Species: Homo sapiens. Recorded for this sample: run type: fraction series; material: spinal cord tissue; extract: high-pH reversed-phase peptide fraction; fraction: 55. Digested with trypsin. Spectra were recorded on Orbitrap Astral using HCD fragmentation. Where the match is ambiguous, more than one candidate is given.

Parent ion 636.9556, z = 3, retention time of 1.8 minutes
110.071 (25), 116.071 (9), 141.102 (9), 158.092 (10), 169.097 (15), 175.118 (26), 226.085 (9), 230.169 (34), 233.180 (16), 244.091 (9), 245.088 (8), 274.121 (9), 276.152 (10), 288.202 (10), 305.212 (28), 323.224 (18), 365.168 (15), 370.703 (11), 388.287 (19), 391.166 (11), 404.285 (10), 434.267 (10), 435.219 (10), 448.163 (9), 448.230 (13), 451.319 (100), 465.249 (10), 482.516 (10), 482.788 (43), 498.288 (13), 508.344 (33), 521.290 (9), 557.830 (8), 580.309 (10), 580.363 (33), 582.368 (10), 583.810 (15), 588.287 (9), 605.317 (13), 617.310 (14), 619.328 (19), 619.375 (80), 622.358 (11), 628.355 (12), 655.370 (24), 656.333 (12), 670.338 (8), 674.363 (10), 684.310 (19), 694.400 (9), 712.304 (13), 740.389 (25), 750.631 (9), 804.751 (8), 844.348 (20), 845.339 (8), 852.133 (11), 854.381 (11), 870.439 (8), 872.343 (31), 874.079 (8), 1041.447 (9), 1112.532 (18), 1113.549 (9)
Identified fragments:
451.319 → y1 +K(+304.21)
580.363 → y2 +E
740.389 → y3 +C(+57.02)
370.703 → y3(2+)
435.219 → y4(2+) +E
465.249 → b1 +(+304.21)-C(+57.02)
712.304 → b3 +SC(+57.02)
872.343 → b4 +C(+57.02)
684.310 → a3
844.348 → a4
305.212 → cleaved tag
Peptide call: (+304.21)-C(+57.02)SC(+57.02)C(+57.02)PAEC(+57.02)EK(+304.21)
Probability correct: 99%
PTMs: a TMTpro tag on the N-terminus, carbamidomethylation on C1, carbamidomethylation on C3, carbamidomethylation on C4, carbamidomethylation on C8 and a TMTpro tag on K10; Elemental formula: C63[13C]14H127N17[15N]4O26S4; Calculated monoisotopic mass: 1907.8495 Da; Intensity explained: 28%; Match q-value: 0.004; Source protein: Metallothionein-3 (MT3, P25713); Position in protein: 35-44; Taxon: Homo sapiens; Neutral mass: 1907.845 Da; Order taken from the database: S2-C3, P5-A6